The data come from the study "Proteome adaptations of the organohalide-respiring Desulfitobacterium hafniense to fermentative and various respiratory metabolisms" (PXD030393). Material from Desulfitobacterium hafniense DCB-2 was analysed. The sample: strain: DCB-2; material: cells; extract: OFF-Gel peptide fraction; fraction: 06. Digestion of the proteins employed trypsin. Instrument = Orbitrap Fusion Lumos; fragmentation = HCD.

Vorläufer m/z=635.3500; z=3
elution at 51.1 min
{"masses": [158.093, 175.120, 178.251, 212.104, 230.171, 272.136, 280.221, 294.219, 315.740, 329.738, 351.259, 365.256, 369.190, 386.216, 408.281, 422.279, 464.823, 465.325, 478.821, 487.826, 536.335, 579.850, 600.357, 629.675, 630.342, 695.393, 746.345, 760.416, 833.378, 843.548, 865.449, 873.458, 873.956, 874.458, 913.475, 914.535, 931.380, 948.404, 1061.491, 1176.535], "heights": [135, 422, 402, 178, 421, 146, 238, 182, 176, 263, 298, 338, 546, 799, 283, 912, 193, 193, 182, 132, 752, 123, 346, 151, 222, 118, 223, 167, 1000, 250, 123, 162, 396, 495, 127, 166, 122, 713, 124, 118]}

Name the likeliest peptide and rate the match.
(tmt)-K(tmt)AANIN(deam)SGSSEPNR, probability 0.99

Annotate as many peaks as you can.
158.093 = y1-NH3, 175.120 = y1, 212.104 = PN internal, 230.171 = intact tag, 272.136 = y2-NH3, 294.219 = b1^2, 329.738 = b2^2, 365.256 = b3^2, 369.190 = y3-NH3, 386.216 = y3, 422.279 = b4^2, 478.821 = b5^2, 536.335 = b6^2, 579.850 = b7^2, 629.675 = parent-NH3^3, 695.393 = b10^2, 746.345 = y7, 833.378 = y8, 843.548 = b4, 931.380 = y9-NH3, 948.404 = y9, 1061.491 = y10